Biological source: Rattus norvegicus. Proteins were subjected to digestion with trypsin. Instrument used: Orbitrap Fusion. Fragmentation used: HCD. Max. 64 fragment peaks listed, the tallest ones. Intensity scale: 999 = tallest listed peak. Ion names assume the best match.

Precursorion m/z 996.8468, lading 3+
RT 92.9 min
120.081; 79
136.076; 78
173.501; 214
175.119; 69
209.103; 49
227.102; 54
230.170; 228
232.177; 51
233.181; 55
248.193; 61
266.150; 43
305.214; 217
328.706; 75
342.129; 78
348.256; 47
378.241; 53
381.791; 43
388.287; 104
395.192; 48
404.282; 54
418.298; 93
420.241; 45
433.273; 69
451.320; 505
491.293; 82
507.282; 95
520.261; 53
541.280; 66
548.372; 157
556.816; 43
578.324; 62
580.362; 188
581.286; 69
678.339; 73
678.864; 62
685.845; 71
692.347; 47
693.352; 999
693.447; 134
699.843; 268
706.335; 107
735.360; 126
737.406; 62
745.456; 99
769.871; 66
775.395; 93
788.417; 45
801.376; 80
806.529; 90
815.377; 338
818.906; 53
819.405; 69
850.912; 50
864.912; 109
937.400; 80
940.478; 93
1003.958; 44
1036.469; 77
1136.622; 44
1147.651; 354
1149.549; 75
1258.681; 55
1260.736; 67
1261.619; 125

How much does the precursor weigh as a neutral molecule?
Mass (neutral) 2987.519 Da, computed as (m/z − 1.00728) × 3.

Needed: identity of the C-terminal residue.
K (lysine).

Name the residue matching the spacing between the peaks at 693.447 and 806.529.
It works out to 113.082, which fits leucine or isoleucine (L/I) (residue mass 113.084).

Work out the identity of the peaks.
y1 (451.320) | y2 (580.362) | y3 (693.447) | y4 (806.529) | y7 (1147.651) | y8 (1260.736) | b1 (491.293) | b2 (578.324) | b3 (693.352) | b8 (1261.619) | b9++ (699.843) | b10++ (735.360) | b11++ (815.377) | b12++ (864.912) | internal HA (209.103) | internal PE (227.102) | internal PED (342.129) | internal PPTC[+57.0215]LH (706.335) | whole tag (305.214)

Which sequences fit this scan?
[+304.2071]-WSDPPTC[+57.0215]LHAC[+57.0215]VIPEDILEK[+304.2071]
Confidence in the match: fairly high

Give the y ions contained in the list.
y1, y2, y3, y4, y7 and y8.

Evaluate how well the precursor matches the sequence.
Calculated m/z: 996.8533; error: -6.6 ppm.

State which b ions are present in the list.
b1, b2, b3, b8, b9, b10, b11 and b12.